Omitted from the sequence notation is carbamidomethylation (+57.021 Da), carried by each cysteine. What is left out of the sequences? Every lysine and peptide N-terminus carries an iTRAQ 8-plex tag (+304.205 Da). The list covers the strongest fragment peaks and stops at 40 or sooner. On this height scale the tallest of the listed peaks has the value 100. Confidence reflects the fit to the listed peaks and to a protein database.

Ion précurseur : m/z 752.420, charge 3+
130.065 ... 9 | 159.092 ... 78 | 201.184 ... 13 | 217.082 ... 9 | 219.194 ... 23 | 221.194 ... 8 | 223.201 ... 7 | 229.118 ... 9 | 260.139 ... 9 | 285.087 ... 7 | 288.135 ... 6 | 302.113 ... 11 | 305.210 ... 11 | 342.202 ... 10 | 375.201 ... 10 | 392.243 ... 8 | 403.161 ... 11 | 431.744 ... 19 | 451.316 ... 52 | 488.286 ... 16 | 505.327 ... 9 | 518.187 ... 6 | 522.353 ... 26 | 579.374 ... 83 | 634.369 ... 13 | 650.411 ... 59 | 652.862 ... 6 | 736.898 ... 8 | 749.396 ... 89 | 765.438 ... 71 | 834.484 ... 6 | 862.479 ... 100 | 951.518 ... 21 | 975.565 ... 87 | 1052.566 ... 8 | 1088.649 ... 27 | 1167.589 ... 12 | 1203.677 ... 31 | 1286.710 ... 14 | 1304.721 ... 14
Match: SLEDILLDTWDAGAK
Conf.: 99%
Elemental formula: C87[13C]14H163N23[15N]2O32; Matched intensity: 88%; Neutral mass: 2254.238 Da; Stretches of unproven order: none
Ions assigned:
159.09 immonium W
217.08 DT internal
229.12 DI internal
260.14 TW-CO internal
288.14 TW internal
302.11 WD internal
305.21 intact tag
342.20 DIL internal
392.24 b1
403.16 DTW internal
451.32 y1
505.33 b2
518.19 DTWD internal
522.35 y2
579.37 y3
634.37 b3
650.41 y4
749.40 b4
765.44 y5
834.48 a5
862.48 b5
951.52 y6
975.57 b6
1052.57 y7
1088.65 b7
1167.59 y8
1203.68 b8
1286.71 b9-H2O
1304.72 b9

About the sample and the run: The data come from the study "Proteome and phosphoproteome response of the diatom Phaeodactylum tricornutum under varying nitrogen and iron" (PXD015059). Biological source: Phaeodactylum tricornutum. The diatom Phaeodactylum tricornutum was grown under varying iron levels over a diel cycle, or under short-term nitrogen changes with different nitrogen sources. The proteome and phosphoproteome were profiled with iTRAQ labelling to find phosphorylation changes tied to nutrient status. The sample: material: cells. The digesting enzyme was trypsin. Mass spectrometer: LTQ Orbitrap Velos.